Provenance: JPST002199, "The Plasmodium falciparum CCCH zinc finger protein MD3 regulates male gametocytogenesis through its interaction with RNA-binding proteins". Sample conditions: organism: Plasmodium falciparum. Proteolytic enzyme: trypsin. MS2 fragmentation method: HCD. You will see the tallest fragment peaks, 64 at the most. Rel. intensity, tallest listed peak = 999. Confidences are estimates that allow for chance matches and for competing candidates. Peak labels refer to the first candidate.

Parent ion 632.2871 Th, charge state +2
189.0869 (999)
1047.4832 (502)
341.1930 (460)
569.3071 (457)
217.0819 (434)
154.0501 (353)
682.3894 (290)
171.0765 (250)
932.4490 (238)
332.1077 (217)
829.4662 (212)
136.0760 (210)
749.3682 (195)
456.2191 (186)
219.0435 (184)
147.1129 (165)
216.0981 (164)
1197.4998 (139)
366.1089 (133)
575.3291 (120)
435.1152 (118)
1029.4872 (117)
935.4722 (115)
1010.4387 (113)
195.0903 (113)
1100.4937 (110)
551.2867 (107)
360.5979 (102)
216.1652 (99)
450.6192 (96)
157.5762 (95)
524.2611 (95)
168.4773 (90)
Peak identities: 147.11 -> y1 +K, 341.19 -> y3 +HG, 456.22 -> y4 +D, 569.31 -> y5 +L, 682.39 -> y6 +I, 829.47 -> y7 +F, 932.45 -> y8 +C, 1047.48 -> y9 +D, 217.08 -> b2 +SE, 332.11 -> b3 +D, 435.12 -> b4 +C, 551.29 -> y5-18, 1029.49 -> y9-18, 189.09 -> a2, 219.04 -> DC internal, 366.11 -> DCF internal
Peptide: SEDCFILDHGK
ID confidence: confident
Modifications: none | Error: -0.4 ppm | Intensity explained: 66% | Bond coverage: 8 of 10 | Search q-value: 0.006 | Observed mass: 1262.560 Da | Residues the ladder does not order: S1-E2, H9-G10